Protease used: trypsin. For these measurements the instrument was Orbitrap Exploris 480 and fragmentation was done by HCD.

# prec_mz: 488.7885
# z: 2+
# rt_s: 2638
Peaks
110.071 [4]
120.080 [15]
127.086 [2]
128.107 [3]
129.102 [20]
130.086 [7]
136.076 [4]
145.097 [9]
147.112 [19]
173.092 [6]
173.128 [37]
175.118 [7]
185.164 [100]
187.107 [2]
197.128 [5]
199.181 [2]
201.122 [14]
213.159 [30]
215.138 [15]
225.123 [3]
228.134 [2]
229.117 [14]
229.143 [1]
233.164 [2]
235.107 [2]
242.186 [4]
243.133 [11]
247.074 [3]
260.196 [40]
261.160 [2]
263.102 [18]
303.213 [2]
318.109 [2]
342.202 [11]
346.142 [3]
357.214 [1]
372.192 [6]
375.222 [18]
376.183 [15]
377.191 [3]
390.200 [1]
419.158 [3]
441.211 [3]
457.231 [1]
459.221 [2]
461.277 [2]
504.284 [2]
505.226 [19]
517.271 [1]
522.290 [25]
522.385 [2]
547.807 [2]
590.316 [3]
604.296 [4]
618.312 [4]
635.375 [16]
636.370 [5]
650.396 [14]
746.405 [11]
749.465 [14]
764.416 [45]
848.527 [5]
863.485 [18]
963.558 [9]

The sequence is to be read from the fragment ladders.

The precursor has m/z 488.7885 and charge 2+, which gives a neutral mass of 975.562 Da.

y series read C-terminus first; origin at water plus a proton (19.018):
y1 147.112: +128.094 = K
y2 260.196: +113.084 = L/I
y3 375.222: +115.026 = D
y4 522.290: +147.068 = F
y5 635.375: +113.085 = L/I
y6 764.416: +129.041 = E
y7 863.485: +99.069 = V
Taking the last y ion from MH+ leaves 113.08 = L/I

Reading the b ions from the N-terminus, with a proton (1.007) as the start:
b2 213.159: +212.152 = a gap that fits L/I + V (order open)
b3 342.202: +129.043 = E

The match is IVEIFDLK (calculated mass 975.564 Da). The steps do not tell L from I, so the letters chosen there are not shown by the ladders.

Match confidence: 0.99
Peak identities: 147.112 (y1), 260.196 (y2), 375.222 (y3), 522.290 (y4), 635.375 (y5), 764.416 (y6), 863.485 (y7), 213.159 (b2), 342.202 (b3), 129.102 (y1-H2O), 130.086 (y1-NH3), 242.186 (y2-H2O), 357.214 (y3-H2O), 504.284 (y4-H2O), 746.405 (y6-H2O), 185.164 (a2), 215.138 (int. EI-CO), 225.123 (int. EI-H2O), 229.117 (int. VE), 233.164 (int. IF-CO), 235.107 (int. FD-CO), 243.133 (int. EI), 261.160 (int. IF), 263.102 (int. FD), 372.192 (int. EIF-H2O), 376.183 (int. IFD), 390.200 (int. EIF), 505.226 (int. EIFD), 120.080 (F immonium)
Another precursor seems to contribute: TVTAMDVVYALKR (3+), giving 175.118 (y1), 201.122 (b2), 303.213 (y2), 650.396 (y5), 749.465 (y6), 848.527 (y7), 963.558 (y8)